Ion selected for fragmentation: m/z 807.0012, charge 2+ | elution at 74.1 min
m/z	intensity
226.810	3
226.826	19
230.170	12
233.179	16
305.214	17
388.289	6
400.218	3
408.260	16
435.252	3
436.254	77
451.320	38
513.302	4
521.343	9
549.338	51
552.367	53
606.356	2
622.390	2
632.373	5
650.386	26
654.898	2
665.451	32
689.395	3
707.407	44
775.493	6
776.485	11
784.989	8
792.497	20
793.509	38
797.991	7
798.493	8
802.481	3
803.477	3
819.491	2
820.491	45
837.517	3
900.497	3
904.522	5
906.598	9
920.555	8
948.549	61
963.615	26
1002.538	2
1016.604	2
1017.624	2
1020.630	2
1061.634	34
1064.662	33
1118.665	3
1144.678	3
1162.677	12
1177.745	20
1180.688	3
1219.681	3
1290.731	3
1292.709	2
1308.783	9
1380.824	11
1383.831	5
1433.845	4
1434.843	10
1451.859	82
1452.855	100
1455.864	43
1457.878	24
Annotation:
y1 +K[TMTpro] 451.320
y2 +T 552.367
y3 +I 665.451
y4 +Q 793.509
y5 +I 906.598
y6 +G 963.615
y7 +T 1064.662
y8 +I 1177.745
b1 +[TMTpro]-M 436.254
b2 +I 549.338
b3 +T 650.386
b4 +G 707.407
b5 +I 820.491
b6 +Q 948.549
b7 +I 1061.634
b8 +T 1162.677
y4-H2O 775.493
y4-NH3 776.485
b3-H2O 632.373
b4-H2O 689.395
b5-H2O 802.481
b8-H2O 1144.678
a1 408.260
a2 521.343
a3 622.390
a5 792.497
a6 920.555
precursor-H2O²⁺ 797.991
precursor-NH3²⁺ 798.493
int. TGIQ 400.218
cleaved tag 305.214
Peptide: [TMTpro]-MITGIQITK[TMTpro] [0.99]
Theoretical neutral mass: 1611.9879 Da
Precursor error: -0.0 ppm
Matched intensity: 64%
Bonds covered: 8 of 8
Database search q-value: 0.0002
Precursor neutral mass: 1611.988 Da

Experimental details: Protease for the digest: trypsin. Data were collected on Orbitrap Fusion Lumos.